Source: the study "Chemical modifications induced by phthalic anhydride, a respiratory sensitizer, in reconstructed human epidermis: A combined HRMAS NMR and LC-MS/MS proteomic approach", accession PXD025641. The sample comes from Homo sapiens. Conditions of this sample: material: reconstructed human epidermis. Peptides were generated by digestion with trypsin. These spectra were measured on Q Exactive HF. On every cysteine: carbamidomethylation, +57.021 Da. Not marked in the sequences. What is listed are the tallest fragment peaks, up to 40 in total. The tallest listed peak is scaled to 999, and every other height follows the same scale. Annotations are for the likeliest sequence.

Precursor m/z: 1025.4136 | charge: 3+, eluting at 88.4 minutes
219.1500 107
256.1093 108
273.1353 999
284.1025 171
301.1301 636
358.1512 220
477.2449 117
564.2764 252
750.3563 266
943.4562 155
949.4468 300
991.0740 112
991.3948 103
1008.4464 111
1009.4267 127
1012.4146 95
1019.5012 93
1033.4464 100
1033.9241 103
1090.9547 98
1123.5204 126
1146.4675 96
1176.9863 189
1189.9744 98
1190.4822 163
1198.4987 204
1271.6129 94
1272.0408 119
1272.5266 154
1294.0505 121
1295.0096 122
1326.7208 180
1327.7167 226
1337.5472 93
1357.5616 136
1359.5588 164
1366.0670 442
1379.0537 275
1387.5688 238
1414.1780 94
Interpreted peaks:
* 477.2449 = y5
* 564.2764 = y6 +S
* 750.3563 = y7 +W
* 1123.5204 = y10 +SER[Deamidated]
* 1033.4464 = y19^2
* 1090.9547 = y20^2 +D
* 1198.4987 = y22^2 +SQ
* 1272.0408 = y23^2 +F
* 1387.5688 = y26^2 +GSS
* 301.1301 = b2 +NW
* 358.1512 = b3 +G
* 1146.4675 = y21-NH3^2
* 1189.9744 = y22-NH3^2
* 1379.0537 = y26-NH3^2
* 284.1025 = b2-NH3
* 991.3948 = b9-H2O
* 273.1353 = a2
* 1190.4822 = y22-NH3^2+i
Plausible peptides:
1. NWGSSFSQDSDSQGHSEDSER[Deamidated]WSGSASR - weak, 40%
Neutral mass: 3073.219 Da